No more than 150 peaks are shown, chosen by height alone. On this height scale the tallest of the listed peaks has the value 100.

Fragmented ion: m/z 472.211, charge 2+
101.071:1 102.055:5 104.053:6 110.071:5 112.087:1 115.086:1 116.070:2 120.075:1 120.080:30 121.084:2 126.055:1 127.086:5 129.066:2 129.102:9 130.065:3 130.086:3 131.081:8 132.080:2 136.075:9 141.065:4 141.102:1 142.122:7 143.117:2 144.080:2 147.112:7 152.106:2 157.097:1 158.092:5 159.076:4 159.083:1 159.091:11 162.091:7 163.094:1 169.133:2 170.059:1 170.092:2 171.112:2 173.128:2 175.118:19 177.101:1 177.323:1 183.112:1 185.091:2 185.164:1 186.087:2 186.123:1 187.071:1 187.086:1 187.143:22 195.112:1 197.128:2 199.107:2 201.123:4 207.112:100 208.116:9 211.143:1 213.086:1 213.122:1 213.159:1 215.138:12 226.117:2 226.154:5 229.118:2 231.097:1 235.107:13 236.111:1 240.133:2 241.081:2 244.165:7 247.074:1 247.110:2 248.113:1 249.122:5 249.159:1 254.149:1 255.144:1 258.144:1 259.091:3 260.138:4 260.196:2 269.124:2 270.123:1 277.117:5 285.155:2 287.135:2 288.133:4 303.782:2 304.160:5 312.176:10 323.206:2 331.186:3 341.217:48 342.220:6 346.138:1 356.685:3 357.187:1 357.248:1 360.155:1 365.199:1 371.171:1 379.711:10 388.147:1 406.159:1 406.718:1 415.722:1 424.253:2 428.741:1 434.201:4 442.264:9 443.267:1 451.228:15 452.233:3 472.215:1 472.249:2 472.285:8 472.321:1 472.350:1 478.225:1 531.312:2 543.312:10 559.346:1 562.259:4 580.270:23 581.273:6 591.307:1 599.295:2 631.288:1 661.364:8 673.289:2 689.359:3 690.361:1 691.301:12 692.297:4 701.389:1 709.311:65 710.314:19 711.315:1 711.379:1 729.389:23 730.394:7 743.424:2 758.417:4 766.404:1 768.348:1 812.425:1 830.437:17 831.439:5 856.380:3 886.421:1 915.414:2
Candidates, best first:
1) SFEEFER (99%)
Modifications: none
Intensity explained: 45%
Residues the ladder does not order: none
Fragment annotation: 207.112 is a2 | 709.311 is y5 | 120.080 is imm(F) | 580.270 is y4 | 710.314 is y5+i | 175.118 is y1 | 451.228 is y3 | 235.107 is b2 | 691.301 is y5-H2O | 208.116 is a2+i | 581.273 is y4+i | 249.122 is internal FE-CO | 277.117 is internal FE | 158.092 is y1-NH3 | 102.055 is imm(E) | 304.160 is y2 | 562.259 is y4-H2O | 434.201 is y3-NH3 | 856.380 is y6 | 452.233 is y3+i | 259.091 is internal EE | 121.084 is imm(F)+i | 241.081 is internal EE-H2O | 287.135 is y2-NH3 | 112.087 is imm(R-NH3) | 406.159 is internal FEE | 711.315 is y5+2i | 388.147 is internal FEE-H2O | 231.097 is internal EE-CO | 346.138 is b3-H2O | 236.111 is b2+i

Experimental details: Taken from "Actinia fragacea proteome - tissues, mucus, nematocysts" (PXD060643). Sample source (organism): Actinia fragacea. Recorded for this sample: extract: SDT buffer protein extract, trypsin digest. The proteins underwent trypsin digestion. The measurements used Q Exactive HF as the mass spectrometer and HCD for fragmentation.